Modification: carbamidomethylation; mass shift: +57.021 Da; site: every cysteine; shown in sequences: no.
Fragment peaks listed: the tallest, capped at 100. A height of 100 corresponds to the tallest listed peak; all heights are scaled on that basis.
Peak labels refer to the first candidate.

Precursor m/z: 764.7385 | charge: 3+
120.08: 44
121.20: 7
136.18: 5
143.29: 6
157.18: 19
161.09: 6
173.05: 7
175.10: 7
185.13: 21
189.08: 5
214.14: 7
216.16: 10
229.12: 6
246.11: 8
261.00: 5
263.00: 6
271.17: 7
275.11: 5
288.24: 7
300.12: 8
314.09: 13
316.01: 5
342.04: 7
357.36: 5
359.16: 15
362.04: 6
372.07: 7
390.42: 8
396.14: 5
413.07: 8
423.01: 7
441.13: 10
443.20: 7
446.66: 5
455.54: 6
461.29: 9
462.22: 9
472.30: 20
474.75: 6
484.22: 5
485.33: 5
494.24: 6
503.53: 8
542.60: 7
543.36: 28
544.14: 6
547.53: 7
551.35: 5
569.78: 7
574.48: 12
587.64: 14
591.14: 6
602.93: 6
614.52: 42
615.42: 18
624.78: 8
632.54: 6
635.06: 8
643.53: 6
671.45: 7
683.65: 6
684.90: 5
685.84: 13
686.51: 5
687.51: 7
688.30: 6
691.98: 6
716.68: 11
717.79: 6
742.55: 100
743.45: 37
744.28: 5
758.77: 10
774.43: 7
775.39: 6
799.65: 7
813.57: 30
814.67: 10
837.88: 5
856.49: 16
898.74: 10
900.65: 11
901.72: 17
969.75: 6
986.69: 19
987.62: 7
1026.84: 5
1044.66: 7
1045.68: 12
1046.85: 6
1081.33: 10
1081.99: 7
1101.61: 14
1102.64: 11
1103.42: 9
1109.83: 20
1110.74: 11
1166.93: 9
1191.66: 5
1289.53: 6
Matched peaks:
  120.08 imm. F
  157.18 a(2) or y(1)-H2O
  175.10 y(1)
  185.13 b(2)
  246.11 y(2)
  314.09 b(3)
  359.16 y(3)
  461.29 b(4)
  472.30 y(4)
  543.36 y(5)
  574.48 b(5)
  587.64 y(13)-H2O++
  614.52 y(6)
  615.42 y(6) isotope
  671.45 b(6)-NH3
  742.55 y(8)
  743.45 y(8) isotope
  758.77 parent-H2O+++
  813.57 y(9)
  814.67 y(9) isotope
  856.49 b(9)-NH3
  900.65 y(10)
  986.69 b(10)
  1044.66 y(12)
  1045.68 y(22)-H2O++
  1101.61 b(11)
  1102.64 b(11) isotope
  1191.66 y(13)
Possible peptides:
* ALEFLNGGAIDFGSSAGAAALLAR (99%)
Mods: none; Chemical formula: C102H162N28O32; Calculated mass: 2291.1910 Da; Backbone bonds with an ion: 16 of 23; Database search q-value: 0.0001; Order not shown by the fragments: A1-L2, N6-I10, G13-S14, G17-A18

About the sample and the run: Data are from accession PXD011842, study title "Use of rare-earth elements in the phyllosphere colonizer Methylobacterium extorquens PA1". Species of origin: Methylorubrum extorquens PA1. Sample conditions: strain: PA1; material: bacterial cells. Peptides were produced with trypsin as the protease. Peptides were fragmented with HCD and the spectra were recorded on Orbitrap Fusion. Expect fragment mass errors of up to 0.5 m/z.